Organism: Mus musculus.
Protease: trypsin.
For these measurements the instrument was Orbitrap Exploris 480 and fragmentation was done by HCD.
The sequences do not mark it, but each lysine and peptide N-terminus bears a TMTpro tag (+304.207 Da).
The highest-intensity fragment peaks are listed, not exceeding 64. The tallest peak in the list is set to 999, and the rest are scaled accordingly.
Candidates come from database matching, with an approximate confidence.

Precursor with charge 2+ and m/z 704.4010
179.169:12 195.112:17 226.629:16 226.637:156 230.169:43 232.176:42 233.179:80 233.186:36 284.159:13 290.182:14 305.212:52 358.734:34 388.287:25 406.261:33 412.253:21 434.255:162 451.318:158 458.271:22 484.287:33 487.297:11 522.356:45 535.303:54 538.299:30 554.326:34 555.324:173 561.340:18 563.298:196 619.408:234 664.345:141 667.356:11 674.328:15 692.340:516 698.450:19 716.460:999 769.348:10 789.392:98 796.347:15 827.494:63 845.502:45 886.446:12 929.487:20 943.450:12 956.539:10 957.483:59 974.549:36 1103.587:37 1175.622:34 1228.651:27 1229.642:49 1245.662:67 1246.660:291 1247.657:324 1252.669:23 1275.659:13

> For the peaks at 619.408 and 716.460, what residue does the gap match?
The residue mass of proline (P) is 97.053, which matches the gap of 97.052.

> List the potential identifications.
EEEPPAK, probability 0.99

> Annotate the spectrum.
195.112 is internal PP, 305.212 is whole tag, 358.734 is y4 2+, 406.261 is a1, 434.255 is b1, 451.318 is y1, 522.356 is y2, 535.303 is a2, 563.298 is b2, 619.408 is y3, 664.345 is a3, 674.328 is b3-H2O, 692.340 is b3, 698.450 is y4-H2O, 716.460 is y4, 789.392 is b4, 827.494 is y5-H2O, 845.502 is y5, 886.446 is b5, 929.487 is a6, 956.539 is y6-H2O, 957.483 is b6, 974.549 is y6

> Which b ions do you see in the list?
b1, b2, b3, b4, b5 and b6.